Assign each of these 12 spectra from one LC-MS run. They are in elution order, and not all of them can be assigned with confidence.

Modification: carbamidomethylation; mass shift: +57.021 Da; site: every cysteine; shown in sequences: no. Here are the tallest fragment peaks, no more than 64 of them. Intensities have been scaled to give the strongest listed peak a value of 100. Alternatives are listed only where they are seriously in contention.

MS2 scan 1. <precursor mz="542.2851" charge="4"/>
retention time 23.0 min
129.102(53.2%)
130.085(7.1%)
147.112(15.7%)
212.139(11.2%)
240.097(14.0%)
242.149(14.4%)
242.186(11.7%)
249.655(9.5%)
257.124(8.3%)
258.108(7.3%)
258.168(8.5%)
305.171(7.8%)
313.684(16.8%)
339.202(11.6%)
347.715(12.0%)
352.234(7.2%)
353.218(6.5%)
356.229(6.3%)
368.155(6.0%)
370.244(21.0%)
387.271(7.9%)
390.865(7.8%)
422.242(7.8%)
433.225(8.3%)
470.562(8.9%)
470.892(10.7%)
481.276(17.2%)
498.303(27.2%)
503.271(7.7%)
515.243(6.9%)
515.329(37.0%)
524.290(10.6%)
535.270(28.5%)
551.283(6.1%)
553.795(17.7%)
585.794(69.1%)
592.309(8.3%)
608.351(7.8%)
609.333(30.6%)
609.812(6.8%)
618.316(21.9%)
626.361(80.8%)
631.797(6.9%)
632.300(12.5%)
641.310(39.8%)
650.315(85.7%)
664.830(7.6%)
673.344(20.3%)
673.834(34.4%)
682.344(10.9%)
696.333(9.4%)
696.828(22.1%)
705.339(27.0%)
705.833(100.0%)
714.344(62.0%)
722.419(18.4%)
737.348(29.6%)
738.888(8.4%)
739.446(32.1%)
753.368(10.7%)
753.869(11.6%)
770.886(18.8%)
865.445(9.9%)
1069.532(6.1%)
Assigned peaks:
y1 +K	147.112
y5	626.361
y5²⁺	313.684
b7	739.446
b13²⁺	714.344
b14²⁺ +L	770.886
y1-H2O	129.102
y1-NH3	130.085
y5-H2O	608.351
y5-NH3	609.333
y5-NH3²⁺	305.171
y11-NH3²⁺	632.300
b7-NH3	722.419
b13-H2O²⁺	705.339
b13-NH3²⁺	705.833
Putative IDs:
1) LVIIGNEFDM(ox)AHALKTSYK | toss-up
Observed mass: 2165.111 Da

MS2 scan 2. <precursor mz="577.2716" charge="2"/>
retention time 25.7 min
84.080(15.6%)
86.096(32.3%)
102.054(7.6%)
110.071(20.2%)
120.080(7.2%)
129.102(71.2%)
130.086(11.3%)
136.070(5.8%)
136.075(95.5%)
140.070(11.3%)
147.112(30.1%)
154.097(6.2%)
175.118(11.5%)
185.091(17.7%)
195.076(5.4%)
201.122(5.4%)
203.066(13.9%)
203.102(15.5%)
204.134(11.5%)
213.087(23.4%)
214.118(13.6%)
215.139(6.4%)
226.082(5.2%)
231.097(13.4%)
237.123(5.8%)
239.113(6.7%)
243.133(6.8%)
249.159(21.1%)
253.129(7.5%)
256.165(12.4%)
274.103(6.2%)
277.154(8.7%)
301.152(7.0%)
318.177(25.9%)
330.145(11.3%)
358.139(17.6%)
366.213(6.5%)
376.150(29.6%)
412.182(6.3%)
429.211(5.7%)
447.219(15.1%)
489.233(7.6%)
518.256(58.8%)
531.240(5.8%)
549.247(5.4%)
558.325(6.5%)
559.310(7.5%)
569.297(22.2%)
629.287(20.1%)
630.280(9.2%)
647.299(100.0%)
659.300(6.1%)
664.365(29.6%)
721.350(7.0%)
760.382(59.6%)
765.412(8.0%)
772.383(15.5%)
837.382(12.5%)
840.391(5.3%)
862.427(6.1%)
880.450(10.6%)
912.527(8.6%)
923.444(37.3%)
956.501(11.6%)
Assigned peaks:
y1 +K	147.112
y2 +G	204.134
y3 +N	318.177
y4 +E	447.219
y5 +A	518.256
y6 +E	647.299
y7 +L	760.382
y8 +Y	923.444
b2 +ET	231.097
y1-H2O	129.102
y1-NH3	130.086
y3-NH3	301.152
y4-H2O	429.211
y6-H2O	629.287
b2-H2O	213.087
b3-H2O	376.150
b4-H2O	489.233
a1	102.054
a2	203.102
internal LE-CO	215.139
internal LE	243.133
internal YL-CO	249.159
internal YL	277.154
imm(K-NH3)	84.080
imm(L/I)	86.096
imm(Y)	136.075
Putative IDs:
1) ETYLEAENGK | near certain
Error: -1.1 ppm | Bonds covered: 8 of 9 | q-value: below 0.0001 | Observed mass: 1152.529 Da

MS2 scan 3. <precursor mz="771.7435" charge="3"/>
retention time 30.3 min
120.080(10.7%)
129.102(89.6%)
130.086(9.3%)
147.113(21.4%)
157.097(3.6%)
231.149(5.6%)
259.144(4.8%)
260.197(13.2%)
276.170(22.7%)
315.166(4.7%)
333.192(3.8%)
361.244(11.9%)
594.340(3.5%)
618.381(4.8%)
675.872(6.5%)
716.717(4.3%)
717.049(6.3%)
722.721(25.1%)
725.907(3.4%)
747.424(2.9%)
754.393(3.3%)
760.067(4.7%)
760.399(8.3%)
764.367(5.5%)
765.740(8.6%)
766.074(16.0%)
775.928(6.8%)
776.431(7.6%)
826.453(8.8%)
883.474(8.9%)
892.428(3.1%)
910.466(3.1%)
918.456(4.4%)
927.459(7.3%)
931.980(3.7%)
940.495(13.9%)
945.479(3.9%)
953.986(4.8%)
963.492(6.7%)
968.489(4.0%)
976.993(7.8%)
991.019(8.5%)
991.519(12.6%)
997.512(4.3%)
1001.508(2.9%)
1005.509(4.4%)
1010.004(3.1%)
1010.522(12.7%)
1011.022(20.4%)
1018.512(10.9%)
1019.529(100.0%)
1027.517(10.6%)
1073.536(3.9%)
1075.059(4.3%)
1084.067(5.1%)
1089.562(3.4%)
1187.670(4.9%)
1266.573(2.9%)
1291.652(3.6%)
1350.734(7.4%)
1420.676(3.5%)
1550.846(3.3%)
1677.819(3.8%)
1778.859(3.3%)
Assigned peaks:
y1 +K	147.113
y2 +I	260.197
y3 +T	361.244
y6 +GTV	618.381
y7 +E	747.424
y11	1187.670
y11²⁺	594.340
y12 +Y	1350.734
y12²⁺	675.872
y14 +TV	1550.846
y14²⁺	775.928
y15²⁺ +T	826.453
y16²⁺ +N	883.474
y17²⁺ +N	940.495
y18²⁺ +T	991.019
y19²⁺ +G	1019.529
y20³⁺ +K	722.721
b2 +FK	276.170
b3 +G	333.192
b9	963.492
b17²⁺	927.459
b18²⁺ +V	976.993
b19²⁺ +T	1027.517
b20²⁺ +I	1084.067
y1-H2O	129.102
y1-NH3	130.086
y17-NH3²⁺	931.980
y19-H2O²⁺	1010.522
y19-NH3²⁺	1011.022
b2-NH3	259.144
b9-H2O	945.479
b15-H2O	1677.819
b17-H2O²⁺	918.456
b18-NH3²⁺	968.489
b19-H2O²⁺	1018.512
b20-H2O²⁺	1075.059
parent-H2O³⁺	765.740
parent-NH3³⁺	766.074
imm(F)	120.080
y14²⁺ M+1	776.431
y18²⁺ M+1	991.519
Putative IDs:
1) FKGTNNTTVYGNRIEGTVTIK | near certain
Error: -1.6 ppm | Bonds covered: 15 of 20 | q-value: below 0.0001 | Observed mass: 2312.209 Da

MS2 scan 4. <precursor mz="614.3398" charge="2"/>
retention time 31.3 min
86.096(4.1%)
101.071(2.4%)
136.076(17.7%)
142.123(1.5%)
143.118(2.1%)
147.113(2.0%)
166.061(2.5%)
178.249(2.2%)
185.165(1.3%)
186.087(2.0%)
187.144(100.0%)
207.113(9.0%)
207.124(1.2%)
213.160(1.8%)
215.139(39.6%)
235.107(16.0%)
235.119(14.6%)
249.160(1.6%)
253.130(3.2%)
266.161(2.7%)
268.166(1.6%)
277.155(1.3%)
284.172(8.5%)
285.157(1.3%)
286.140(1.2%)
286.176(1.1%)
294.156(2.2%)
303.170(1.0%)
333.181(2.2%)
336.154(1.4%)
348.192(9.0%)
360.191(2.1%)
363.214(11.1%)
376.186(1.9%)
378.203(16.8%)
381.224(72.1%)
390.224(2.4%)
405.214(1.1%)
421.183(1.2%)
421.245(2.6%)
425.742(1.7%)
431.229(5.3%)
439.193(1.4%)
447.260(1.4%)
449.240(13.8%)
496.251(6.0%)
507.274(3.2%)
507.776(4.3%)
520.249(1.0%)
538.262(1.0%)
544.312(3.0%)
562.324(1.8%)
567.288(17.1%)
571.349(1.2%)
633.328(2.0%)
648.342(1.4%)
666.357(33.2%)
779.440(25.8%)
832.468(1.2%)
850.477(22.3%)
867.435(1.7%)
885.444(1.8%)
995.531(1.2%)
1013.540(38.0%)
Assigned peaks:
y1 +K	147.113
y2 +H	284.172
y3 +P	381.224
y4 +D	496.251
y5 +A	567.288
y6 +V	666.357
y7 +I	779.440
y7²⁺	390.224
y8 +A	850.477
y8²⁺	425.742
y9 +Y	1013.540
y9²⁺	507.274
b2 +TI	215.139
b3 +Y	378.203
b4 +A	449.240
b5 +I	562.324
y2-H2O	266.161
y3-H2O	363.214
y6-H2O	648.342
y8-H2O	832.468
y9-H2O	995.531
b3-H2O	360.191
b4-H2O	431.229
b5-H2O	544.312
a2	187.144
a4	421.245
internal IV-CO	185.165
internal YA-CO	207.113
internal PH-CO	207.124
internal IV	213.160
internal YA	235.107
internal PH	235.119
internal IY-CO	249.160
internal IY	277.155
internal VAD	286.140
internal IYA	348.192
internal ADPH	421.183
internal YAIV	447.260
imm(L/I)	86.096
imm(Y)	136.076
Putative IDs:
1) TIYAIVADPHK | near certain
Error: -0.7 ppm | Bonds covered: 9 of 10 | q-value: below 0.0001 | Observed mass: 1226.665 Da

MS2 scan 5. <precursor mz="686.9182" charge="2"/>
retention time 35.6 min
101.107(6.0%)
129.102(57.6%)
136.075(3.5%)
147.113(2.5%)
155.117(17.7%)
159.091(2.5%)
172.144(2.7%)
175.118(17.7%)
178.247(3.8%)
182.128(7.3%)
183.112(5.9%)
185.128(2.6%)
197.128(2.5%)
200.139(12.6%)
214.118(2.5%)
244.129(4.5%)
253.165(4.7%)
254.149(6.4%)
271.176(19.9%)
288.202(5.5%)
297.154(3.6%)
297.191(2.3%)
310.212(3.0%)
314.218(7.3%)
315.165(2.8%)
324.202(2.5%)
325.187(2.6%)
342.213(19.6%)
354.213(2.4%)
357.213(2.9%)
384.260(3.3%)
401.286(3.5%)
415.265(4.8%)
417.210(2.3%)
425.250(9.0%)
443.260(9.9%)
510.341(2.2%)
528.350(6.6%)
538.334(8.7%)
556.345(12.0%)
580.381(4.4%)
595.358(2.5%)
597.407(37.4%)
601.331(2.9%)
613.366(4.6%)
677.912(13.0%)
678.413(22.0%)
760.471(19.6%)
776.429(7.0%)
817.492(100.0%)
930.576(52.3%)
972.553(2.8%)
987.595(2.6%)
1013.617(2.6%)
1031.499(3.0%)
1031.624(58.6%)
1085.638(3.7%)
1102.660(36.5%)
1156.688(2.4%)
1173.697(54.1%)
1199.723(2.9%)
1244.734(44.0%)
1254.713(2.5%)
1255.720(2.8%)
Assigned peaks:
y1 +R	175.118
y2 +I	288.202
y3 +I	401.286
y5 +PV	597.407
y6 +Y	760.471
y7 +G	817.492
y8 +L	930.576
y9 +T	1031.624
y10 +A	1102.660
y11 +A	1173.697
y12 +A	1244.734
b2 +KA	200.139
b3 +A	271.176
b4 +A	342.213
b5 +T	443.260
b6 +L	556.345
b7 +G	613.366
b8 +Y	776.429
b10 +PV	972.553
b11 +I	1085.638
y3-NH3	384.260
y5-NH3	580.381
y9-H2O	1013.617
b2-H2O	182.128
b2-NH3	183.112
b3-H2O	253.165
b3-NH3	254.149
b4-H2O	324.202
b4-NH3	325.187
b5-H2O	425.250
b6-H2O	538.334
b7-H2O	595.358
a1	101.107
a2	172.144
a4	314.218
a5	415.265
a6	528.350
parent-H2O²⁺	677.912
internal PV	197.128
internal AAA	214.118
internal AAT	244.129
internal PVI	310.212
internal AAAT	315.165
internal AATL	357.213
internal GYPV	417.210
imm(Y)	136.075
Putative IDs:
1) KAAATLGYPVIIR | near certain
Error: -1.4 ppm | Bonds covered: 11 of 12 | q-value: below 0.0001 | Observed mass: 1371.822 Da

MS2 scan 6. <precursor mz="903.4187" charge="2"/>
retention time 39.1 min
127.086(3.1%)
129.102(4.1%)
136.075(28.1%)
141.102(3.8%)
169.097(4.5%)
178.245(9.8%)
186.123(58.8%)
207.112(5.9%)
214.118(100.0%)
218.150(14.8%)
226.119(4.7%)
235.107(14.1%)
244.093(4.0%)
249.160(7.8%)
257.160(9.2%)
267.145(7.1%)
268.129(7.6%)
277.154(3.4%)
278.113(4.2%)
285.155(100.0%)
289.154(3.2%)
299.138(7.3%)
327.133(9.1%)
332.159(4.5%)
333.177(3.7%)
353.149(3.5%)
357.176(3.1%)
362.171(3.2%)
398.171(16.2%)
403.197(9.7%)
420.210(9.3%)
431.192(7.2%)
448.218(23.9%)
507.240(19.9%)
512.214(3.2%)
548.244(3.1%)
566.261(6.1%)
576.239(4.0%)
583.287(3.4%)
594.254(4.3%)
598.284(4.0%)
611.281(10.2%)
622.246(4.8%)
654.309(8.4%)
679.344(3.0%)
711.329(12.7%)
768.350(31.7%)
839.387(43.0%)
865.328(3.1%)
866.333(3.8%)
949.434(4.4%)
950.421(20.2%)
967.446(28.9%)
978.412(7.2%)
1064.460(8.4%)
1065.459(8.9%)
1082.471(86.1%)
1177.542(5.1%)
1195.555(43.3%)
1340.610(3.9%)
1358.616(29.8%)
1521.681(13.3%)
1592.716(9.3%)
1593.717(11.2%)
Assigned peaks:
y2 +AK	218.150
y3 +D	333.177
y4 +S	420.210
y5 +S	507.240
y6 +F	654.309
y7 +G	711.329
y8 +G	768.350
y11 +DQA	1082.471
y12 +I	1195.555
y12²⁺	598.284
y13 +Y	1358.616
y14 +Y	1521.681
y15 +A	1592.716
b2 +NV	214.118
b3 +A	285.155
b4 +Y	448.218
b5 +Y	611.281
b7 +ID	839.387
b8 +Q	967.446
y1-H2O	129.102
y11-H2O	1064.460
y12-H2O	1177.542
y13-H2O	1340.610
b3-H2O	267.145
b3-NH3	268.129
b4-NH3	431.192
b5-NH3	594.254
b8-H2O	949.434
b8-NH3	950.421
a2	186.123
a3	257.160
a5	583.287
internal AY-CO	207.112
internal AY	235.107
internal DQ	244.093
internal YI-CO	249.160
internal YI	277.154
internal YY-CO	299.138
internal YY	327.133
internal IDQ	357.176
internal AYY	398.171
imm(Y)	136.075
y11-H2O M+1	1065.459
y15 M+1	1593.717
Putative IDs:
1) NVAYYIDQAGGFSSDAK | near certain
Error: -2.2 ppm | Bonds covered: 14 of 16 | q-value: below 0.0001 | Observed mass: 1804.823 Da

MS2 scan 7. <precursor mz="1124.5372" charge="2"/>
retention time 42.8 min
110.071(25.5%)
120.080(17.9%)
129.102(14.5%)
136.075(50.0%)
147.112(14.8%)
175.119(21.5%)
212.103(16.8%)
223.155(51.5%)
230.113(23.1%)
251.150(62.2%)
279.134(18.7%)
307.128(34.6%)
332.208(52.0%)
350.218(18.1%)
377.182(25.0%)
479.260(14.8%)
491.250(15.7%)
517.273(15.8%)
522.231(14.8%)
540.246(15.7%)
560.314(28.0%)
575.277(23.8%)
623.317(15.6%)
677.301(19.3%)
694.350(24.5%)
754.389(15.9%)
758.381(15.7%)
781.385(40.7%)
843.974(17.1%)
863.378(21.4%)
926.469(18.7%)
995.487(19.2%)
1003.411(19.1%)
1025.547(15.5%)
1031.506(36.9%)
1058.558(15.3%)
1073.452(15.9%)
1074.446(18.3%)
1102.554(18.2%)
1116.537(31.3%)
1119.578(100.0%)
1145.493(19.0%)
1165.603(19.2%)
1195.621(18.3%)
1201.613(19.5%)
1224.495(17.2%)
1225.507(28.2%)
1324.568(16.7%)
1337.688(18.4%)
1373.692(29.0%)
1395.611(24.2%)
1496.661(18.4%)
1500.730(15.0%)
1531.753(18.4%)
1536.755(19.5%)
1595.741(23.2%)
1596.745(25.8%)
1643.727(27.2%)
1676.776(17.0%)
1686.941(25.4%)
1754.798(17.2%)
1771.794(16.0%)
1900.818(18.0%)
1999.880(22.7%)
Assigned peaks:
y1 +K	147.112
y6	623.317
y7 +A	694.350
y8 +S	781.385
y11 +PQL	1119.578
y15	1595.741
b2 +QT	230.113
b3 +F	377.182
b4 +Y	540.246
y1-H2O	129.102
y11-NH3	1102.554
y15-CH4SO	1531.753
b2-H2O	212.103
b4-H2O	522.231
imm(F)	120.080
imm(Y)	136.075
y15 M+1	1596.745
Putative IDs:
1) QTFYISNM(ox)QPQLSAFNGSAK | very likely
Error: -1.4 ppm | Bonds covered: 9 of 19 | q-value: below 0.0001 | Observed mass: 2247.060 Da

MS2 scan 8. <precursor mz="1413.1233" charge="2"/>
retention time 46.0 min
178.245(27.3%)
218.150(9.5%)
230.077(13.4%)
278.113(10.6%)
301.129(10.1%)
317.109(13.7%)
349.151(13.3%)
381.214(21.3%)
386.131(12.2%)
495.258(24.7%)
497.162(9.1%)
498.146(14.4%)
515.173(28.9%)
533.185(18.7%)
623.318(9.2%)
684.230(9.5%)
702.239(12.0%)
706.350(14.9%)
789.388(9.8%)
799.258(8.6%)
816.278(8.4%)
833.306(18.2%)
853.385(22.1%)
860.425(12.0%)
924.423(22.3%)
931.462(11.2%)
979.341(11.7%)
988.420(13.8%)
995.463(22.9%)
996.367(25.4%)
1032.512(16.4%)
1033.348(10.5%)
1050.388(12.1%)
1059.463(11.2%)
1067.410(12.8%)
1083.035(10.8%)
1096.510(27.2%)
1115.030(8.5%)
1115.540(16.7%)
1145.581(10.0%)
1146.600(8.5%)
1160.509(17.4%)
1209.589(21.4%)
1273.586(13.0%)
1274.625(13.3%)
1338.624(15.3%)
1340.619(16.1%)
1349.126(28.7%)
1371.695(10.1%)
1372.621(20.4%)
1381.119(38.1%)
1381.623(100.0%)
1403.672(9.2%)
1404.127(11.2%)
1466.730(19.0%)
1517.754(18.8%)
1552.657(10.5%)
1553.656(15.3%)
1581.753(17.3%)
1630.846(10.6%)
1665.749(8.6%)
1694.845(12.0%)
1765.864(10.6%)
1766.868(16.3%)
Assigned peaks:
y2 +AK	218.150
y3 +Y	381.214
y4 +N	495.258
y5 +Q	623.318
y8 +AM(ox)M(ox)	988.420
y9 +A	1059.463
y10 +T	1160.509
y11 +L	1273.586
b2 +DN	230.077
b3 +S	317.109
b5 +SE	533.185
b7 +WN	833.306
b8 +Y	996.367
b9 +A	1067.410
b13	1552.657
b14 +L	1665.749
y6-CH4SO	706.350
y7-CH4SO	853.385
y8-CH4SO	924.423
y9-CH4SO	995.463
y10-CH4SO	1096.510
y11-CH4SO	1209.589
y13-CH4SO	1466.730
y14-CH4SO	1581.753
y15-CH4SO	1694.845
b4-H2O	386.131
b5-H2O	515.173
b6-NH3	702.239
b7-NH3	816.278
b8-NH3	979.341
b9-NH3	1050.388
parent-CH4SO²⁺	1381.119
parent-H2O²⁺	1404.127
internal NYA	349.151
parent-CH4SO²⁺ M+1	1381.623
b13 M+1	1553.656
Putative IDs:
1) DNSSEWNYALDKELTAAM(ox)M(ox)QNYAK | near certain
Error: +0.0 ppm | Bonds covered: 14 of 23 | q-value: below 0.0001 | Observed mass: 2824.232 Da

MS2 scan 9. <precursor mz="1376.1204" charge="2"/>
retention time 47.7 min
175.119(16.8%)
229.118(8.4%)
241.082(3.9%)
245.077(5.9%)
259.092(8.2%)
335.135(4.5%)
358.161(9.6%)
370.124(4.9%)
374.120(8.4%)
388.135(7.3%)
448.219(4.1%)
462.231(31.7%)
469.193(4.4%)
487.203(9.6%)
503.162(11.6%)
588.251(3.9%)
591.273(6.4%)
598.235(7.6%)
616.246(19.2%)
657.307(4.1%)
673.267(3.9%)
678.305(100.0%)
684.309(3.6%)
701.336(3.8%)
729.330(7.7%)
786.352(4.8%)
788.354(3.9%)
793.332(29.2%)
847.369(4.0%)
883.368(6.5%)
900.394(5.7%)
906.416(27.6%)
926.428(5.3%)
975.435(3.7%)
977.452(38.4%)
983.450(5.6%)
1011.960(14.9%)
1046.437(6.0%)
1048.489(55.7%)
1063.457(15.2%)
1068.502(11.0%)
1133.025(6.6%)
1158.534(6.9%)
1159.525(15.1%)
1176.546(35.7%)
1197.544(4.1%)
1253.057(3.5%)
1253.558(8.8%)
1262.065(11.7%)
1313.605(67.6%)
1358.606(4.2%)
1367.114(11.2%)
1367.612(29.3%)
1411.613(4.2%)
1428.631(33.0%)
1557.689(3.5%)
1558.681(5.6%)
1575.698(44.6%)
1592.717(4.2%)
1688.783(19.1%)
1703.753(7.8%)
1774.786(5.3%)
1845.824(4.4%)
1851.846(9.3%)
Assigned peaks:
y1 +R	175.119
y4 +GTE	462.231
y5 +E	591.273
y6 +S	678.305
y7 +D	793.332
y8 +L	906.416
y9 +A	977.452
y10 +A	1048.489
y12 +HQ	1313.605
y12²⁺	657.307
y13 +D	1428.631
y15 +LF	1688.783
y16 +Y	1851.846
y16²⁺	926.428
y17²⁺ +N	983.450
y18²⁺ +G	1011.960
y19²⁺ +L	1068.502
y20²⁺ +E	1133.025
y21²⁺ +E	1197.544
y22²⁺ +E	1262.065
b2 +LD	229.118
b3 +E	358.161
b4 +E	487.203
b5 +E	616.246
b6 +L	729.330
b7 +G	786.352
b8 +N	900.394
b9 +Y	1063.457
b10 +L	1176.546
b13 +FDH	1575.698
b13²⁺	788.354
b14 +Q	1703.753
b15 +A	1774.786
b16 +A	1845.824
y13-NH3	1411.613
y22-H2O²⁺	1253.057
y22-NH3²⁺	1253.558
b4-H2O	469.193
b5-H2O	598.235
b8-NH3	883.368
b9-NH3	1046.437
b10-H2O	1158.534
b10-NH3	1159.525
b13-H2O	1557.689
b13-NH3	1558.681
a5	588.251
a6	701.336
parent-H2O²⁺	1367.114
parent-NH3²⁺	1367.612
internal EE-H2O	241.082
internal DE	245.077
internal EE	259.092
internal GNY	335.135
internal EEE-H2O	370.124
internal DEE	374.120
internal EEE	388.135
internal LGNY	448.219
internal DEEE	503.162
Putative IDs:
1) LDEEELGNYLFDHQAALDSEGTER | near certain
Error: -1.6 ppm | Bonds covered: 20 of 23 | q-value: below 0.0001 | Observed mass: 2750.226 Da

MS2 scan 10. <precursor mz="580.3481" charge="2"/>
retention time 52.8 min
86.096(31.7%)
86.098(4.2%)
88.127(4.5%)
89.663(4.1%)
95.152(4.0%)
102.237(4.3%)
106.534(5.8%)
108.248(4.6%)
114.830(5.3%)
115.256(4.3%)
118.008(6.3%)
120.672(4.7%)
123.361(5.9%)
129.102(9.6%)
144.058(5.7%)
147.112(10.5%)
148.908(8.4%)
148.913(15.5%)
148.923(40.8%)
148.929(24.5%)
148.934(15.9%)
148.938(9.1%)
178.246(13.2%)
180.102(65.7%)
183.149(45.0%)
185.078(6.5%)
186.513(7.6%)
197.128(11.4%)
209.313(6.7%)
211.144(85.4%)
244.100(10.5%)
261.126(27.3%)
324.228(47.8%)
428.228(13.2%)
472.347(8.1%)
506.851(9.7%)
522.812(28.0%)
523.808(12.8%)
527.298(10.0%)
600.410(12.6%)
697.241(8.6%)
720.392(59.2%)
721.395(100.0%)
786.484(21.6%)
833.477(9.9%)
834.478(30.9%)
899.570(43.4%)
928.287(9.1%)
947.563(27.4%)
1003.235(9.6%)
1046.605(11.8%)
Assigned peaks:
y1 +K	147.112
y4 +VLL	472.347
y5 +Q	600.410
y6 +W	786.484
y7 +L	899.570
y8 +M(ox)	1046.605
y8²⁺	523.808
b2 +LM(ox)	261.126
y1-H2O	129.102
b2-CH4SO	197.128
imm(L/I)	86.096
Putative IDs:
1) LM(ox)LWQVLLK | near certain
Error: -1.6 ppm | Bonds covered: 6 of 8 | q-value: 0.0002 | Observed mass: 1158.682 Da

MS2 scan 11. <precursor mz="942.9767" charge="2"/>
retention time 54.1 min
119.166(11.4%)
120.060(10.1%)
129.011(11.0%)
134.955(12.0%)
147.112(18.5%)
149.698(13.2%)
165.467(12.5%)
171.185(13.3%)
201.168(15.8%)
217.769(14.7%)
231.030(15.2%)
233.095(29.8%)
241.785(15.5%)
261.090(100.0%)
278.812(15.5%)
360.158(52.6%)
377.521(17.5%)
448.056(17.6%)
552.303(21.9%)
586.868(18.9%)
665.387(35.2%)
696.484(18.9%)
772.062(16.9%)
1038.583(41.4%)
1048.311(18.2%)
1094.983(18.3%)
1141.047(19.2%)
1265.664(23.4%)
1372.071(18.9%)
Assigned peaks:
y1 +K	147.112
y4 +IYE	552.303
y5 +L	665.387
y8 +PYI	1038.583
b2 +ME	261.090
b3 +V	360.158
a2	233.095
Putative IDs:
1) MEVLMENPYILIYEK | very likely
Error: -1.3 ppm | Bonds covered: 6 of 14 | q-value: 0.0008 | Observed mass: 1883.939 Da

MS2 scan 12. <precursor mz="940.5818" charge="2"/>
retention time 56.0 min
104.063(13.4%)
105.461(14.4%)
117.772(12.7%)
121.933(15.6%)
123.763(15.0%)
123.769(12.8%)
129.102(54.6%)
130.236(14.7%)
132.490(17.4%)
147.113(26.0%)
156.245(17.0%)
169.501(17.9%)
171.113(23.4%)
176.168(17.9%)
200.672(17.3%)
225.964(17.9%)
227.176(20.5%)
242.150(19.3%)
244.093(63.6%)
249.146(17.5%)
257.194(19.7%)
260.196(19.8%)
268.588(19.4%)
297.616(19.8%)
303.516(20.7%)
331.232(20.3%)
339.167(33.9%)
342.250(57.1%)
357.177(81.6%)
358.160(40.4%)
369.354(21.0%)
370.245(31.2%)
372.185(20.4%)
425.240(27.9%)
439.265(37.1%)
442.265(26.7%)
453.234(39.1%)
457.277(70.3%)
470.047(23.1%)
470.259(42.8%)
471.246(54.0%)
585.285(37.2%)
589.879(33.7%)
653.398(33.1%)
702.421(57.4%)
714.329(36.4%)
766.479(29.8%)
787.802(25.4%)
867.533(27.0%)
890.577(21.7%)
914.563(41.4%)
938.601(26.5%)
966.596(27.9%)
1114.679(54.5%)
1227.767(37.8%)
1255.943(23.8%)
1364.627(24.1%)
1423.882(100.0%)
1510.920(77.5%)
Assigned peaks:
y1 +K	147.113
y2 +L	260.196
y3 +A	331.232
y7	702.421
y9 +LV	914.563
y11 +TV	1114.679
y12 +L	1227.767
y14 +PV	1423.882
y15 +S	1510.920
b4	370.245
b5 +S	457.277
b7 +PV	653.398
b8 +L	766.479
b9 +T	867.533
b10 +V	966.596
b12²⁺ +LV	589.879
y1-H2O	129.102
y4-NH3	442.265
b5-H2O	439.265
a4	342.250
a10	938.601
internal GI	171.113
internal AGI	242.150
internal ATAQ	372.185
Putative IDs:
1) KAGISPVLTVLVATAQALK | near certain
Error: -0.8 ppm | Bonds covered: 10 of 18 | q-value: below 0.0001 | Observed mass: 1879.149 Da

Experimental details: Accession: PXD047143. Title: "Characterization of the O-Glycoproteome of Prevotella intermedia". The sample was obtained from Prevotella intermedia ATCC 25611 = DSM 20706. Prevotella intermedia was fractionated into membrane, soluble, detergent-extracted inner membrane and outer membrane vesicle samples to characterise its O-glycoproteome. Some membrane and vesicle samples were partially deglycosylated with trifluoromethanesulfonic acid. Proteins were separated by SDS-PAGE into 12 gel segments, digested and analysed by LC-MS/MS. Experimental condition: strain: ATCC 25611. Protein digestion was performed with trypsin. The instrument was Orbitrap Fusion Lumos.